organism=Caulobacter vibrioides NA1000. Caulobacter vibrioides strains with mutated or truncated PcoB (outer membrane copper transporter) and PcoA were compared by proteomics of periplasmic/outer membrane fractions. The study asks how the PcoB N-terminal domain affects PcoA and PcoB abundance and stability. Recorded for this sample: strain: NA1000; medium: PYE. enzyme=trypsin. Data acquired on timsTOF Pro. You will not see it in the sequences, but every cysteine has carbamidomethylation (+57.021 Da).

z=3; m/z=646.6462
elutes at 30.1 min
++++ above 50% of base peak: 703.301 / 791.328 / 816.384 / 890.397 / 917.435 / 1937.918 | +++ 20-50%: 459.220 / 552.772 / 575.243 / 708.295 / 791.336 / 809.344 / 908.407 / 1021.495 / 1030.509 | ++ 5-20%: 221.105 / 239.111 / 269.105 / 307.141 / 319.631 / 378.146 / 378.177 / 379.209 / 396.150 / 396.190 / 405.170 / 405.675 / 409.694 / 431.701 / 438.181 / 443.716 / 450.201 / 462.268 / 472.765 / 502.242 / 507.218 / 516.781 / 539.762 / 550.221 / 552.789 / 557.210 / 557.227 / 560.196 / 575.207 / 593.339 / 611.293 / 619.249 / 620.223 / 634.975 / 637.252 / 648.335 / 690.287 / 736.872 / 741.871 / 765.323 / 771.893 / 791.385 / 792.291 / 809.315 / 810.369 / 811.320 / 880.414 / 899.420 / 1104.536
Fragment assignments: 307.141: y2; 438.181: y3; 575.243: y4; 703.301: y6; 816.384: y7; 917.435: y8; 459.220: y8 2+; 1030.509: y9; 771.893: y15 2+; 396.150: b3; 550.221: b5; 637.252: b6; 708.295: b7; 809.344: b8; 405.170: b8 2+; 908.407: b9; 1021.495: b10; 899.420: y8-H2O; 378.146: b3-H2O; 619.249: b6-H2O; 690.287: b7-H2O; 791.336: b8-H2O; 890.397: b9-H2O; 502.242: b10-H2O 2+; 1104.536: b11-H2O; 552.772: b11-H2O 2+; 741.871: b15-H2O 2+; 239.111: a2; 880.414: a9; 1937.918: p; 269.105: internal HM; 379.209: internal LGAH
Top hit: HEEPGSATVLTLGAHMCK
Probability correct: 0.99
Modified residues: only the fixed ones
Formula: C81H132N24O27S2
Calculated mass: 1936.9135 Da
Mass error: +1.7 ppm
Matched intensity: 70%
Bond coverage: 12 of 17
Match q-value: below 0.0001
Source protein: Cell cycle regulatory protein GcrA (gcrA, A0A0H3C9J4)
Precursor neutral mass: 1936.917 Da
Residues the ladder does not order: H1-E3, P4-G5, G13-A14, C17-K18